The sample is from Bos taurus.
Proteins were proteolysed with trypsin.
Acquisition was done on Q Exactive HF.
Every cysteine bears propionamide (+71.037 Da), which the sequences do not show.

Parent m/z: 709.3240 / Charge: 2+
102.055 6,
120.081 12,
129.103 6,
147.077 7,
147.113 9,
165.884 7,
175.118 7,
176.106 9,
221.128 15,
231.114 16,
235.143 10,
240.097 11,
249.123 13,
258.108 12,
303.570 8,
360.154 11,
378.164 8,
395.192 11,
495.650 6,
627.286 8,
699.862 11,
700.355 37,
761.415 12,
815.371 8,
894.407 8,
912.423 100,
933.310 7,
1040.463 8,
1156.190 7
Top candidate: FTEQPSTMSYAR, 99%
Modifications: none
Chemical formula: C61H92N16O21S
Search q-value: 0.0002
Taxon: Bos taurus
Observed mass: 1416.633 Da
Stretches of unproven order: F1-T2, S6-T7, M8-A11
Fragment assignments: 102.055 = imm(E) | 120.081 = imm(F) | 175.118 = y1 | 221.128 = a2 | 231.114 = b2-H2O | 240.097 = internal EQ-H2O | 249.123 = b2 | 258.108 = internal EQ | 360.154 = b3-H2O | 378.164 = b3 | 627.286 = y5 | 815.371 = y7 | 894.407 = y8-H2O | 912.423 = y8 | 1040.463 = y9